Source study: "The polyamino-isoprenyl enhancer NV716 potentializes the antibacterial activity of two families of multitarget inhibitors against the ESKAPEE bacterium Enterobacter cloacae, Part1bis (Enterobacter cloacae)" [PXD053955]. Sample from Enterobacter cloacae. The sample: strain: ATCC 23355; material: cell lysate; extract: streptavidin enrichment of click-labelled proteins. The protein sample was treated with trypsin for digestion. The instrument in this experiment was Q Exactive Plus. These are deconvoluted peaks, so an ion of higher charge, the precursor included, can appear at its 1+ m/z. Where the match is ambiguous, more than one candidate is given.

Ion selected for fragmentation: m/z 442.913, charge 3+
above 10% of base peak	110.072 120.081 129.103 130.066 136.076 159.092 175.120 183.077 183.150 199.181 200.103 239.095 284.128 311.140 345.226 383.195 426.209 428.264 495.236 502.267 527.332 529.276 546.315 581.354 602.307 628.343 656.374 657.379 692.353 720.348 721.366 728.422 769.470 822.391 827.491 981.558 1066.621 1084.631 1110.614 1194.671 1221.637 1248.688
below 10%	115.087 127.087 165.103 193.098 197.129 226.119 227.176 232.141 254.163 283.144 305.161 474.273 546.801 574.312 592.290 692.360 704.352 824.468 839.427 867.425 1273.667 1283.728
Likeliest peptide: AQEK[Carbamyl]VFHVLGR
Match confidence: 90%
Modified residues: carbamylation on K4 | Chemical formula: C59H95N19O16 | Theoretical neutral mass: 1325.7204 Da | Matched intensity: 34% | Bonds covered: 7 of 10 | Protein: tRNA-2-methylthio-N(6)-dimethylallyladenosine synthase (miaB, A0A2J0NT78) | Position in protein: 55-65 | Taxon: Enterobacter cloacae | Measured neutral mass: 1325.717 Da | Order taken from the database: A1-Q2, E3-K4, H7-V8
Identified fragments:
imm(H)	110.072
imm(F)	120.081
y1	175.120
b2-NH3	183.077
b2	200.103
y2	232.141
b3-H2O	311.140
y3	345.226
y5	581.354
y6	728.422
y7	827.491
y8-NH3	981.558
y9-NH3	1110.614